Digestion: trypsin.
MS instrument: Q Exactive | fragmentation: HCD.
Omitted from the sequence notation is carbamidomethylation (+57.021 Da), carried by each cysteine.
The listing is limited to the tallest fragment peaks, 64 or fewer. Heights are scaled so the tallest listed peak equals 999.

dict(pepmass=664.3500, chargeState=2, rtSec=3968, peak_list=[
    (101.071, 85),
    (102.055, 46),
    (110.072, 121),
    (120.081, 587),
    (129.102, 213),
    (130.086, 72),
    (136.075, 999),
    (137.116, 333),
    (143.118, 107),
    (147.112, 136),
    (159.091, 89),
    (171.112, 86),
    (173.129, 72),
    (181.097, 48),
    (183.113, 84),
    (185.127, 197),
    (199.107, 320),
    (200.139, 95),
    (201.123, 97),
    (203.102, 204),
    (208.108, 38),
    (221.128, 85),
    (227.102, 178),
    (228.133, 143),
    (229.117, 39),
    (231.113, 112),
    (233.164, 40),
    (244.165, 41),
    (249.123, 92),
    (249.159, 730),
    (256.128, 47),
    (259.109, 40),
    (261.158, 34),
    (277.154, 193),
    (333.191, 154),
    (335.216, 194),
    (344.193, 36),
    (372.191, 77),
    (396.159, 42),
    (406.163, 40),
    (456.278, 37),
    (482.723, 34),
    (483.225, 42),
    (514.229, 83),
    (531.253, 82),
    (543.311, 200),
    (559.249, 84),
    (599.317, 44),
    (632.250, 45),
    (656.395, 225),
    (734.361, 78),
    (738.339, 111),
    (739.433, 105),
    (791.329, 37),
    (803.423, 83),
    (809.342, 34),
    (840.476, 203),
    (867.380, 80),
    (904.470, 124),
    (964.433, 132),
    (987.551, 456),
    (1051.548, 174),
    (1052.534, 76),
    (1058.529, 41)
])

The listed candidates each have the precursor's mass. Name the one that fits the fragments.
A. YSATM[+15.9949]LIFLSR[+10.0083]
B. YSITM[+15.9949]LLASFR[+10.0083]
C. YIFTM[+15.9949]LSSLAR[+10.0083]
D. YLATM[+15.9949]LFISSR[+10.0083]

Candidate C: YIFTM[+15.9949]LSSLAR[+10.0083]. The b and y ions that match come to 1 for A, 1 for B, 8 for C and 3 for D.

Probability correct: 99%
Peak labels:
imm. Y	136.075
a2	249.159
imm. F	120.081
y9-CH4SO	987.551
y6	656.395
y8-CH4SO	840.476
y5	543.311
y1	185.127
b2	277.154
y9	1051.548
y8	904.470
y7-CH4SO	739.433
y7	803.423
internal FTM[+15.9949]	396.159
y4	456.278